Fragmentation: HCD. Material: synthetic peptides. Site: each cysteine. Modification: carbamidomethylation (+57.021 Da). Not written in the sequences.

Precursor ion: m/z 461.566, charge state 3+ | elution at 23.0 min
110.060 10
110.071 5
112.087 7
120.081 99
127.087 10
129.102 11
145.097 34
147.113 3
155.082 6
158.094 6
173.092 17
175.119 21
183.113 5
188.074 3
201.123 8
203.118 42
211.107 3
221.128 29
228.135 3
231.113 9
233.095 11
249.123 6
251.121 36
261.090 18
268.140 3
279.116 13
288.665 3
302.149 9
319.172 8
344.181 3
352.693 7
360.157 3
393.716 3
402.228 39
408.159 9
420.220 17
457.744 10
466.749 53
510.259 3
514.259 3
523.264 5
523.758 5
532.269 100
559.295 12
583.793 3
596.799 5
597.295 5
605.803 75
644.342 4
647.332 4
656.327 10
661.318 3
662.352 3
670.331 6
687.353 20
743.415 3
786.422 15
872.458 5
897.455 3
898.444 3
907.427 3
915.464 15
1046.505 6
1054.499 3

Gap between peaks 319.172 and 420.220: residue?
Taking the difference yields 101.048, in agreement with threonine (T), residue mass 101.048.

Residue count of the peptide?
It contains 12 residues.

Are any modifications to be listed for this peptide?
Nope.

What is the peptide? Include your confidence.
1) ATFMEVQRTGSR	very strong

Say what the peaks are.
532.269 y9++ | 120.081 Imm-F | 605.803 y10++ | 466.749 y8++ | 402.228 y7++ | 251.121 int FM-CO | 145.097 a2+ | 221.128 int TF-CO | 175.119 y1+ | 687.353 y6-NH3+ | 261.090 int ME | 420.220 y4+ | 173.092 b2+ | 786.422 y7-NH3+ | 915.464 y8-NH3+ | 279.116 int FM | 559.295 y5-NH3+ | 233.095 int ME-CO | 457.744 y8-H2O++ | 656.327 y11++ | 408.159 int FME | 231.113 int TF-H2O | 302.149 b3-H2O+ | 319.172 y3+ | 352.693 y6++ | 112.087 Imm-R-NH3 | 158.094 y1-NH3+ | 249.123 int TF | 1046.505 b9-H2O+ | 155.082 b2-H2O+ | 597.295 y10-NH3++ | 523.758 b9-H2O++ | 523.264 y9-H2O++ | 596.799 y10-H2O++ | 360.157 int MEV | 288.665 y5++ | 344.181 y6-NH3++ | 393.716 y7-NH3++ | 228.135 int VQ